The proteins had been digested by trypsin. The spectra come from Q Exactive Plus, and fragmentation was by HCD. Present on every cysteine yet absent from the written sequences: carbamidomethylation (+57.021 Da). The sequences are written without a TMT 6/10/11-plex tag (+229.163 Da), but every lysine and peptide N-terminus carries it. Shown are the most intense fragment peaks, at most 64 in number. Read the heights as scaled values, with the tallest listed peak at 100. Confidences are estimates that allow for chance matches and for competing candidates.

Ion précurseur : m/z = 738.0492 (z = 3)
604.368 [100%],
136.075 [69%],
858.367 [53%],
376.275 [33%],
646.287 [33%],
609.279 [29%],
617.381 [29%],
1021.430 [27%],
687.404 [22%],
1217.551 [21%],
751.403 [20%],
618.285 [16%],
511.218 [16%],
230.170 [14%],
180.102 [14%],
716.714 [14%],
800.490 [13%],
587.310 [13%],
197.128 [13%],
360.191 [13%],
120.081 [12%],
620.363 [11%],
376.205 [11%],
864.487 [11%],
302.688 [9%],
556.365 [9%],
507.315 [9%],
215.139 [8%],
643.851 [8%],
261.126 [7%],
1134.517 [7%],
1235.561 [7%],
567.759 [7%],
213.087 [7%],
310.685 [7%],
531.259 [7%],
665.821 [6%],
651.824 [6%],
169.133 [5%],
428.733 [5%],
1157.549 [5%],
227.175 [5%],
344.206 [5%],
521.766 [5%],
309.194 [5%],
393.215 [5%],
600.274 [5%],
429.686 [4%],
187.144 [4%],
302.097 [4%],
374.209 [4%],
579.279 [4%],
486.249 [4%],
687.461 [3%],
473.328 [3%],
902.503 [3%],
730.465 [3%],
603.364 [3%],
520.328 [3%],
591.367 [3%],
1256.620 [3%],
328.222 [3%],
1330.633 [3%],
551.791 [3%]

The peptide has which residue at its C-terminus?
Residue: lysine (K).

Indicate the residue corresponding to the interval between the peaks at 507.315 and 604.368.
The residue mass of proline (P) is 97.053, which matches the gap of 97.053.

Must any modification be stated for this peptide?
Yes, the following: oxidation on M12.

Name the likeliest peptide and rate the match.
GEDDPDYLTIIM(+15.99)PMK (firm, 99%)

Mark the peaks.
y3 (604.368); immonium Y (136.075); b6 (858.367); y1 (376.275); b4 (646.287); b7 (1021.430); y4-CH4SO (687.404); b9-H2O (1217.551); y4 (751.403); intact tag (230.170); parent-CH4SO 3+ (716.714); y5-CH4SO (800.490); LT-H2O internal (197.128); y4 2+ (376.205); y5 (864.487); y3 2+ (302.688); y2 (507.315); LT internal (215.139); IM(+15.99) internal (261.126); b8 (1134.517); b9 (1235.561); DP internal (213.087); b3 (531.259); II internal (227.175); y4-CH4SO 2+ (344.206); LT-CO internal (187.144); IIM(+15.99) internal (374.209); LTI internal (328.222); b10-H2O (1330.633)

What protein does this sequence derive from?
Beta sliding clamp (DQK91_03980, A0A6P1ZNG6), residues 362 to 376.

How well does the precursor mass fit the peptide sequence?
The theoretical m/z is 738.0476, which gives an error of +2.2 ppm.